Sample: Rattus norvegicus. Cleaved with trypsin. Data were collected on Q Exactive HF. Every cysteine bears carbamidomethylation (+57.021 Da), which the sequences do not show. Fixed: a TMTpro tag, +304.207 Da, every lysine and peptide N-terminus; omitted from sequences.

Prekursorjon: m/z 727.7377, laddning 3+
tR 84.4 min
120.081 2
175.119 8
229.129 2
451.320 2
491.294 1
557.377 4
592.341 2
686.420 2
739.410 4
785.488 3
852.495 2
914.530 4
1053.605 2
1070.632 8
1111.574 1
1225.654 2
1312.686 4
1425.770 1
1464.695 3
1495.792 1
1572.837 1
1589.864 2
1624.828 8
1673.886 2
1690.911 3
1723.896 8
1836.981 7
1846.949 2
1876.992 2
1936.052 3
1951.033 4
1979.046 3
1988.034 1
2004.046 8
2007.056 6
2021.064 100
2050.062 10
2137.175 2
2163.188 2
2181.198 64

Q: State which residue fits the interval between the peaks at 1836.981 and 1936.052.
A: Measured gap 99.071 versus residue mass 99.068: a match to valine (V).

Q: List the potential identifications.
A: WTFLSGDREVEVLVAR
Certainty: 99%

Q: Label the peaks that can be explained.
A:
* 120.081 = immonium F
* 175.119 = y1
* 229.129 = y2-NH3
* 491.294 = b1
* 557.377 = y5
* 592.341 = b2
* 686.420 = y6
* 739.410 = b3
* 785.488 = y7
* 852.495 = b4
* 914.530 = y8
* 1053.605 = y9-NH3
* 1070.632 = y9
* 1111.574 = b7
* 1225.654 = y11-NH3
* 1312.686 = y12-NH3
* 1425.770 = y13-NH3
* 1495.792 = b10
* 1572.837 = y14-NH3
* 1589.864 = y14
* 1624.828 = b11
* 1673.886 = y15-NH3
* 1690.911 = y15
* 1723.896 = b12
* 1836.981 = b13
* 1936.052 = b14
* 2181.198 = p